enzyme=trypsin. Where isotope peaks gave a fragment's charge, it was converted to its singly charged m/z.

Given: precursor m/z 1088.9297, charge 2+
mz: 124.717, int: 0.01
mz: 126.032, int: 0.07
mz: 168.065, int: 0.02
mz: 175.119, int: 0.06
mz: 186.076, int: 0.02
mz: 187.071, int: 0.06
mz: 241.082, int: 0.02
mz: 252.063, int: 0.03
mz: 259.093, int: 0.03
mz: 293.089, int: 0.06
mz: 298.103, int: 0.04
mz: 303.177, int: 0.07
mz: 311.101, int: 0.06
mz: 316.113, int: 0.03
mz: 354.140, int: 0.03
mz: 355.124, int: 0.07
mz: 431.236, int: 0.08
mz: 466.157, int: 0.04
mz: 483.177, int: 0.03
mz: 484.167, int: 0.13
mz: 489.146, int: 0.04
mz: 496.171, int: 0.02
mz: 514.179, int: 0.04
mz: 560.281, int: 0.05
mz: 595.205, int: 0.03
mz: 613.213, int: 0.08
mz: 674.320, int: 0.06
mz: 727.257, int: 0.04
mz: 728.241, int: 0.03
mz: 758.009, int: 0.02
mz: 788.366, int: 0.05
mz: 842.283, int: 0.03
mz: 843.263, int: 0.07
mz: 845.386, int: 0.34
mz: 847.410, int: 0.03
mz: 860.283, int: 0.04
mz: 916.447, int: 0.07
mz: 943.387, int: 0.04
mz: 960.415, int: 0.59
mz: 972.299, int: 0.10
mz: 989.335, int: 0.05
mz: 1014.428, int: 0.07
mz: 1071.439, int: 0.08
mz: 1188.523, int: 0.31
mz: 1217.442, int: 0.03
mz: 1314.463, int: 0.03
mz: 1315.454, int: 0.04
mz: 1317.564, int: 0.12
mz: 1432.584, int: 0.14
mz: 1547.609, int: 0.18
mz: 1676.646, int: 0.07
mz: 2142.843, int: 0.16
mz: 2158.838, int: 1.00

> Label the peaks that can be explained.
175.119 y1 | 303.177 y2 | 431.236 y3 | 560.281 y4 | 674.320 y5 | 788.366 y6 | 845.386 y7 | 960.415 y8 | 1188.523 y10 | 1317.564 y11 | 1432.584 y12 | 1547.609 y13 | 1676.646 y14 | 860.283 b8 | 989.335 b9 | 1217.442 b11 | 943.387 y8-NH3 | 1071.439 y9-H2O | 354.140 b4-H2O | 355.124 b4-NH3 | 483.177 b5-H2O | 484.167 b5-NH3 | 613.213 b6-NH3 | 727.257 b7-H2O | 728.241 b7-NH3 | 842.283 b8-H2O | 843.263 b8-NH3 | 972.299 b9-NH3 | 1314.463 b12-H2O | 1315.454 b12-NH3 | 187.071 internal GE | 241.082 internal EE-H2O | 259.093 internal EE | 298.103 internal GEE-H2O | 316.113 internal GEE | 489.146 internal EEDD

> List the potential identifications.
QGGEEEDDEVEN(deam)GNNEQQR - very strong